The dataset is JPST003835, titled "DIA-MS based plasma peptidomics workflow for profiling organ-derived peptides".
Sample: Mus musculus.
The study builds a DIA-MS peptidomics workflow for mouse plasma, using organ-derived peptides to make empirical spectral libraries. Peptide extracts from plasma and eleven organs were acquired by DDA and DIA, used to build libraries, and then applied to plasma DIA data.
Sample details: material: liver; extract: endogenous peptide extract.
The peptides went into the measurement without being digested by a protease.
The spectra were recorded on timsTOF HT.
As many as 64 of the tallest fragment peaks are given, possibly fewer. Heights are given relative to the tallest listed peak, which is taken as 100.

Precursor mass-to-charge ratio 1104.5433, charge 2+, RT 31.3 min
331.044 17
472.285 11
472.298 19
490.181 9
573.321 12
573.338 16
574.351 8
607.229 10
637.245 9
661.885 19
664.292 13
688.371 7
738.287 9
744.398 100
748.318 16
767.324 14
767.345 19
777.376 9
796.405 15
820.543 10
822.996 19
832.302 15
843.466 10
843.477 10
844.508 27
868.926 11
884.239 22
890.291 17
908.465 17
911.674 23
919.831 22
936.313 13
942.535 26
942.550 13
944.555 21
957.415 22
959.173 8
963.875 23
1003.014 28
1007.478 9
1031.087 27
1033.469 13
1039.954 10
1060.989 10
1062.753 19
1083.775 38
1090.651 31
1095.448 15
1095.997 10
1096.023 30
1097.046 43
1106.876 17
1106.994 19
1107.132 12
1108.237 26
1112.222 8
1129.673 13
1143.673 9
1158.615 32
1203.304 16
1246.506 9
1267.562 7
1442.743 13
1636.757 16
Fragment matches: y4 472.285; y5 +T 573.338; y8 +GGG 744.398; y9 +V 843.466; y10 +V 942.535; y15 1442.743; b5 490.181; b7-H2O 748.318; precursor-NH3^2 1096.023
Match: SEDASYINGETVVVGGGTPSRL (probable, 90%)
PTMs: none
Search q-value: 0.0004
Taxon: Mus musculus